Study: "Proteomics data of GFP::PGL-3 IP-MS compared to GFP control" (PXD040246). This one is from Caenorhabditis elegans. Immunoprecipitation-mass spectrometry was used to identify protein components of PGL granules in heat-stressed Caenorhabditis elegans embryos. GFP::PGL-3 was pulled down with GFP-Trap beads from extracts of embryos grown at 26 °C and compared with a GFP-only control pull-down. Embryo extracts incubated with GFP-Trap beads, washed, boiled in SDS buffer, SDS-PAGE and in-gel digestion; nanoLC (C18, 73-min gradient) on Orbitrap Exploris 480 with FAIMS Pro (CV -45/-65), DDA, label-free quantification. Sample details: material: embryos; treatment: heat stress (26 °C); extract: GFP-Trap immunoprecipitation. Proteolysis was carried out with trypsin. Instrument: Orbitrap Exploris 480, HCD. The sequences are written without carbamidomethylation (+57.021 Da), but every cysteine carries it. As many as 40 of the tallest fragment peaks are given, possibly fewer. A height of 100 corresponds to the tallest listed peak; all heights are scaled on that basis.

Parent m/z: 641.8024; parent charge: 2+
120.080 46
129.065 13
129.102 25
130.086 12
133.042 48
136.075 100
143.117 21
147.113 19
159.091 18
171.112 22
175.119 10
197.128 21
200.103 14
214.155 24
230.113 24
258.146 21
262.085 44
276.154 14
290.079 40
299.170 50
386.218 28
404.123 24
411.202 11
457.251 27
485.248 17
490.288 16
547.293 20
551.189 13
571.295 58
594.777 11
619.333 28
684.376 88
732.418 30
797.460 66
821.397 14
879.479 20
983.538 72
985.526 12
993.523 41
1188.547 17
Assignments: 120.08 [immonium F] | 129.10 [y(1)-H2O] | 130.09 [y(1)-NH3] | 133.04 [a(1)] | 147.11 [y(1)] | 258.15 [y(2)-H2O] | 262.09 [a(2)] | 276.15 [y(2)] | 290.08 [b(2)] | 404.12 [b(3)] | 490.29 [y(4)] | 551.19 [b(4)] | 619.33 [y(5)] | 732.42 [y(6)] | 879.48 [y(7)] | 993.52 [y(8)]
Proposed sequence: CENFIETIEK
Match confidence: 99%
Mods: only the fixed ones; Molecular formula: C55H87N13O20S; Mass error: -0.7 ppm; Share of listed intensity explained: 37%; From protein: Tubulin--tyrosine ligase-like protein 12 (ttll-12, Q09512); Protein positions: 551-560; Species: Caenorhabditis elegans; Measured neutral mass: 1281.590 Da; Order not shown by the fragments: C1-E2, T7-I8